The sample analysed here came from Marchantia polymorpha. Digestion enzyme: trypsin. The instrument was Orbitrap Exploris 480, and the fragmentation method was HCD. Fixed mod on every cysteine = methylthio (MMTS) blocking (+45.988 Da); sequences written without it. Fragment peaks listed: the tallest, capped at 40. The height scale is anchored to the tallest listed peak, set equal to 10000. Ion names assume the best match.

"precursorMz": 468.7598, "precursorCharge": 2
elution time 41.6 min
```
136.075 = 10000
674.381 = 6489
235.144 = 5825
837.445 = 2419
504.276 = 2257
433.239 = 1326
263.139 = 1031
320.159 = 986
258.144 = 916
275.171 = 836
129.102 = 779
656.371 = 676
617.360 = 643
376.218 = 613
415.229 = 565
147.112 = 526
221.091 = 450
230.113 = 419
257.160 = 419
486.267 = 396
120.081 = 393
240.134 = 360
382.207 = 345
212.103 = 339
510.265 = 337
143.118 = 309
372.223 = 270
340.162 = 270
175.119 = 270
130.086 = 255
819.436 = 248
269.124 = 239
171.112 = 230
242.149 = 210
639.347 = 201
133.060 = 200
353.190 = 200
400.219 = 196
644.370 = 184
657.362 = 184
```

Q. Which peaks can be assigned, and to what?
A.
mz,ion
129.102,y1-18
130.086,y1-17
136.075,imm. Y
143.118,internal GL-28
147.112,y1
171.112,internal GL
212.103,internal TQ-18
221.091,internal YG
230.113,internal TQ
235.144,a2
242.149,internal GLA
257.160,y2-18
258.144,y2-17
263.139,b2
275.171,y2
320.159,b3
376.218,y3
415.229,b4-18
433.239,b4
486.267,b5-18
504.276,b5
617.360,y6
656.371,y7-18
674.381,y7
819.436,y8-18
837.445,y8

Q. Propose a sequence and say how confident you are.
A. VYGLAGTQK (confidence 0.99)

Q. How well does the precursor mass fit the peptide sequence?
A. With a calculated m/z of 468.7611, the error comes to -2.8 ppm.

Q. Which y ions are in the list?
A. y1, y2, y3, y6, y7 and y8.